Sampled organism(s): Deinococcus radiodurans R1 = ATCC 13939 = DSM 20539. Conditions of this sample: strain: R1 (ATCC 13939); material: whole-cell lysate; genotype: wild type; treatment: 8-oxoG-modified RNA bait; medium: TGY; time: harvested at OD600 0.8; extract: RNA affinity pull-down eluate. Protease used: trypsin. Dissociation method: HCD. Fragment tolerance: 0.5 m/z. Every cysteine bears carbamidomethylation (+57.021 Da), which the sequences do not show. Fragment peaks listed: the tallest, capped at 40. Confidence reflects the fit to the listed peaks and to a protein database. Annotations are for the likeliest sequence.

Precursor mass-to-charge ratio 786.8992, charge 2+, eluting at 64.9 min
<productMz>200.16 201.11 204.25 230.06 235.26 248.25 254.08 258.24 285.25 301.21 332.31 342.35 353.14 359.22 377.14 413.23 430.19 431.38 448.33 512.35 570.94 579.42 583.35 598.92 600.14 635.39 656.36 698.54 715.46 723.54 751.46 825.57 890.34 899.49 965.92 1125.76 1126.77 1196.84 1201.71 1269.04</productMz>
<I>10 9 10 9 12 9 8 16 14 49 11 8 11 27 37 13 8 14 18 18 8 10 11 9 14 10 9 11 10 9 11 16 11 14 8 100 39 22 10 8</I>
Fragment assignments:
- 204.25: y2 +GK
- 301.21: y3 +P
- 899.49: y9
- 1125.76: y11 +PE
- 1196.84: y12 +A
- 598.92: y12(2+)
- 377.14: b3 +FTQ
- 448.33: b4 +A
- 413.23: y4-NH3
- 359.22: b3-H2O
- 431.38: b4-NH3
- 656.36: b6-H2O
- 430.19: y4 or b4-H2O
- 1126.77: y11 M+1
Potential peptides:
  FTQAPELGDAIEPGK - 90%
PTMs: none; Chemical formula: C70H109N17O24; Theoretical neutral mass: 1571.7831 Da; Precursor mass error: +0.5 ppm; Share of listed intensity explained: 57%; Protein match: Peptidyl-prolyl cis-trans isomerase (DR_0237, Q9RXR9); Taxon: Deinococcus radiodurans; Observed mass: 1571.784 Da; Stretches of unproven order: F1-Q3, P5-E6, L7-E12, G14-K15